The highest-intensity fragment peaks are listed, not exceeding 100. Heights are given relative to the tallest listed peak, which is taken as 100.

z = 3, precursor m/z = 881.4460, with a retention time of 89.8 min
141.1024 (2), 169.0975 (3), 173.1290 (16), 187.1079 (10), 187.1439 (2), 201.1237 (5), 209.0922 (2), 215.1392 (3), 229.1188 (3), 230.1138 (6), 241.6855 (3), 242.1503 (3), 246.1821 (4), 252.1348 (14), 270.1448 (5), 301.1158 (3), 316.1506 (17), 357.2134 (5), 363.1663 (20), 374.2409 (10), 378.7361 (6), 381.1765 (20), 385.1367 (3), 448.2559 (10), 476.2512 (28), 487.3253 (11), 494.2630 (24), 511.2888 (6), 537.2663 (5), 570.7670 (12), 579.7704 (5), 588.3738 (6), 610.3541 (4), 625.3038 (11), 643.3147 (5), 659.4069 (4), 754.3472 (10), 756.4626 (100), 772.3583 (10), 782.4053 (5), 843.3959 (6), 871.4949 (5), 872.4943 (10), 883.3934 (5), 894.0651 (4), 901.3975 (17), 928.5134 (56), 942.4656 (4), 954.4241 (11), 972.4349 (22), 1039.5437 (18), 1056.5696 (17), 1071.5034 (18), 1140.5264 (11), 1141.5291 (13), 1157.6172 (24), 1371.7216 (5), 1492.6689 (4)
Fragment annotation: 246.1821 (y2 +VK) | 374.2409 (y3 +Q) | 487.3253 (y4 +L) | 588.3738 (y5 +T) | 659.4069 (y6 +A) | 756.4626 (y7 +P) | 378.7361 (y7(2+)) | 871.4949 (y8 +D) | 928.5134 (y9 +G) | 1056.5696 (y10 +Q) | 1157.6172 (y11 +T) | 1371.7216 (y13 +DV) | 782.4053 (y22(3+)) | 643.3147 (b6) | 772.3583 (b7 +E) | 901.3975 (b8 +E) | 972.4349 (b9 +A) | 1071.5034 (b10 +V) | 357.2134 (y3-17) | 1039.5437 (y10-17) | 209.0922 (b2-18) | 381.1765 (b4-18) | 494.2630 (b5-18) | 625.3038 (b6-18) | 754.3472 (b7-18) | 883.3934 (b8-18) | 954.4241 (b9-18) | 1140.5264 (b11-18) | 270.1448 (a3) | 141.1024 (int. PA-28) | 169.0975 (int. PA) | 173.1290 (int. SI-28) | 187.1079 (int. VS) | 187.1439 (int. TI-28) | 201.1237 (int. SI) | 215.1392 (int. TI) | 229.1188 (int. ID) | 230.1138 (int. TQ) | 242.1503 (int. LQ) | 301.1158 (int. QGD) | 316.1506 (int. SID) | 511.2888 (int. PATLQ) | 610.3541 (int. PATLQV) | 1141.5291 (b11-18 isotope)
Putative IDs:
1. EPATIMEEAVSIDVTQGDPATLQVK	99%
PTMs: none | Formula: C113H188N28O42S | Theoretical neutral mass: 2641.3157 Da | Share of listed intensity explained: 81% | From protein: Titin (Ttn, A2ASS6) | Position in protein: 5465-5489 | Organism: Mus musculus | Measured neutral mass: 2641.316 Da | Stretches of unproven order: E1-A3, T4-M6, S11-I12, D13-V14, V24-K25

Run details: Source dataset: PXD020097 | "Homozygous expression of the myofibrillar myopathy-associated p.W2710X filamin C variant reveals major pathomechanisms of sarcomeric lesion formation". Species sampled: Mus musculus. The sample: material: soleus muscle fiber sarcoplasm, laser-microdissected; extract: tryptic digest. The digest was prepared with trypsin. The mass spectrometer was Q Exactive.